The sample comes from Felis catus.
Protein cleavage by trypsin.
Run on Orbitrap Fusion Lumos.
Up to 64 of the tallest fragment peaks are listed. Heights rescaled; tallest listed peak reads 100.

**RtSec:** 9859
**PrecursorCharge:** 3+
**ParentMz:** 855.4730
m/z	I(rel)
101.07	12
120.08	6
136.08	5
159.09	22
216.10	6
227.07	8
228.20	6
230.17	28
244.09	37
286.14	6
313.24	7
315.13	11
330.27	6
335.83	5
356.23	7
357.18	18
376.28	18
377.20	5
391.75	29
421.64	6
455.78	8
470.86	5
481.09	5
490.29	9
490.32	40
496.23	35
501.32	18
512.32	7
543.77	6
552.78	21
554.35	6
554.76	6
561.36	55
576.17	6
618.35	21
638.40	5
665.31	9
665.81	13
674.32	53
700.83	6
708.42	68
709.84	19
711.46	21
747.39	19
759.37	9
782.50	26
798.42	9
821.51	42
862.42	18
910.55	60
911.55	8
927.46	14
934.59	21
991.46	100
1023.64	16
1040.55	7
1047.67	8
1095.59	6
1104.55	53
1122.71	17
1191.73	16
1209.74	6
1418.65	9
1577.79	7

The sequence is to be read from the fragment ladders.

Precursor neutral mass is 2563.397 Da (m/z 855.4730, charge state 3+).

y series read C-terminus first; origin at water plus a proton (19.018):
y1 376.28: +357.26 = K(+229.16)
y2 490.32: +114.04 = N
y3 561.36: +71.04 = A
y4 708.42: +147.06 = F
y5 821.51: +113.09 = L/I
y6 934.59: +113.08 = L/I
y7 1047.67: +113.08 = L/I
MH+ - last y ion: 1516.73 = residues not identified by this step

b ladder, starting at 1.007 for a proton, read from the N-terminus:
b1 377.20: +376.19 = M(+15.99) with the terminal +229.16
b2 490.29: +113.09 = L/I
b3 618.35: +128.06 = Q
b4 747.39: +129.04 = E
b5 862.42: +115.03 = D
b6 991.46: +129.04 = E
b7 1104.55: +113.09 = L/I
b 1418.65: +314.10 = residues not identified by this step

Across the two ladders, b 1418.65 to the complement of y 1047.67: 99.09 = V

That gives [TMT6plex]-M[Oxidation]LQEDEL[gap 314.10]VLLLFANK[TMT6plex]; these steps do not settle the rest. L = Leu or Ile.

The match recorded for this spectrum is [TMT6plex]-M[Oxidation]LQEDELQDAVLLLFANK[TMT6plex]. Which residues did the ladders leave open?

- QDA: calculated 314.123, observed 314.10
Calculated mass 2563.397 Da; observed 2563.397 Da.

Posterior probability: 99%
Matched peaks: 101.07 immonium Q, 120.08 immonium F, 216.10 internal QD-CO, 230.17 tag ion, 244.09 internal QD, 286.14 internal DAV, 315.13 internal QDA, 357.18 internal LQD, 376.28 y(1)+, 377.20 b(1)+, 490.29 b(2)+, 490.32 y(2)+, 554.35 b(3)-CH4SO+, 561.36 y(3)+, 618.35 b(3)+, 708.42 y(4)+, 747.39 b(4)+, 798.42 b(5)-CH4SO+, 821.51 y(5)+, 862.42 b(5)+, 927.46 b(6)-CH4SO+, 934.59 y(6)+, 991.46 b(6)+, 1040.55 b(7)-CH4SO+, 1047.67 y(7)+, 1104.55 b(7)+, 1418.65 b(10)+